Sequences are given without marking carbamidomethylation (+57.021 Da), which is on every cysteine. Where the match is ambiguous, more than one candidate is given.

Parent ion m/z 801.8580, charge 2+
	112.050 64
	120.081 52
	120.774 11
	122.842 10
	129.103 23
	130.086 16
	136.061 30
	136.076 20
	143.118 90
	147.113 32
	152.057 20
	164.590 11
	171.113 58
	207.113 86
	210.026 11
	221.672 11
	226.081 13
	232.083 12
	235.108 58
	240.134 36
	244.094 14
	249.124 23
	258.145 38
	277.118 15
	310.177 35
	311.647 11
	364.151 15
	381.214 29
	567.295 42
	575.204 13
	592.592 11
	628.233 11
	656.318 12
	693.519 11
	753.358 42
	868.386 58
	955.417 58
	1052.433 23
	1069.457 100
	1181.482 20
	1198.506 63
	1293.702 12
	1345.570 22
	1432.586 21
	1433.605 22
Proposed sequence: GISFENSN(deam)GEWAYK
Conf.: 0.99
Modifications: deamidation on N8 | Precursor mass error: +1.0 ppm | Bonds covered: 11 of 13 | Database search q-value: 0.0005 | Neutral mass: 1601.701 Da | Stretches of unproven order: G1-I2, G9-E10
Explained peaks:
imm. F 120.081
y1-H2O+ 129.103
y1-NH3+ 130.086
imm. Y 136.076
a2+ 143.118
y1+ 147.113
b2+ 171.113
int SF-CO 207.113
int EN-H2O 226.081
int SF 235.108
b3-H2O+ 240.134
int EN 244.094
int FE-CO 249.124
b3+ 258.145
int FE 277.118
y2+ 310.177
int SFE 364.151
y3+ 381.214
y4+ 567.295
y6+ 753.358
y7+ 868.386
y8+ 955.417
y9-NH3+ 1052.433
y9+ 1069.457
y10-NH3+ 1181.482
y10+ 1198.506
y11+ 1345.570

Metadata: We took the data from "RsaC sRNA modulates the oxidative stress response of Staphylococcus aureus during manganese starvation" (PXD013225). The sample material stems from Staphylococcus aureus. Sample conditions: material: cytoplasmic proteins; method: label-free nanoLC-MS/MS. Peptides were generated by digestion with trypsin.